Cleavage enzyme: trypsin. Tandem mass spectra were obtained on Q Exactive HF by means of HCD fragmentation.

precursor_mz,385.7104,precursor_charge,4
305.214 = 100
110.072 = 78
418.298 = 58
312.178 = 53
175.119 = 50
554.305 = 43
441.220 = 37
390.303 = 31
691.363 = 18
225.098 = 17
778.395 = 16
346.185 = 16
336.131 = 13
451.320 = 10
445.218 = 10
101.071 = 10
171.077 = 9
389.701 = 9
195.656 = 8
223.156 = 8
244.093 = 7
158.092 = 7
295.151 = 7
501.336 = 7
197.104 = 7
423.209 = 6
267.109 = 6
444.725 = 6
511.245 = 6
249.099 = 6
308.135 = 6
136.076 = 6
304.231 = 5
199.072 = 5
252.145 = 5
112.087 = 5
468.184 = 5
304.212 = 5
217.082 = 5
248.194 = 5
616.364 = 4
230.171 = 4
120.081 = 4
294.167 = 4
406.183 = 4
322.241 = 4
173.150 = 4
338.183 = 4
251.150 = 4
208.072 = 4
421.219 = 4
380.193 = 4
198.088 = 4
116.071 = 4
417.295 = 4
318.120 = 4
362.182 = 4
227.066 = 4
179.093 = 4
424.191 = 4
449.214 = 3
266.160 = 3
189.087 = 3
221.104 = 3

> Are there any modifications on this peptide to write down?
Yes, the peptide has a TMTpro tag on the N-terminus.

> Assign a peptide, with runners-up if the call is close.
[TMTpro]-LTDQSHIEHR
Assignment confidence: 99%
Other contenders: none close

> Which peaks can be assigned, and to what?
y1+ 175.119 | y2+ 312.178 | y3+ 441.220 | y4+ 554.305 | y5+ 691.363 | y5++ 346.185 | y6+ 778.395 | y6++ 389.701 | y8++ 511.245 | b1+ 418.298 | y1-NH3+ 158.092 | y2-H2O+ 294.167 | y2-NH3+ 295.151 | y3-H2O+ 423.209 | y3-NH3+ 424.191 | y7-H2O++ 444.725 | y7-NH3++ 445.218 | b2-H2O+ 501.336 | b3-H2O+ 616.364 | a1+ 390.303 | internal TD-CO 189.087 | internal SH-CO 197.104 | internal TD-H2O 199.072 | internal TD 217.082 | internal HI-CO 223.156 | internal SH 225.098 | internal DQ 244.093 | internal EH-H2O 249.099 | internal HI 251.150 | internal EH 267.109 | internal SHI 338.183 | internal HIE-H2O 362.182 | internal HIE 380.193 | internal DQSH 468.184 | imm. Q 101.071 | imm. H 110.072 | imm. R-NH3 112.087 | whole tag 305.214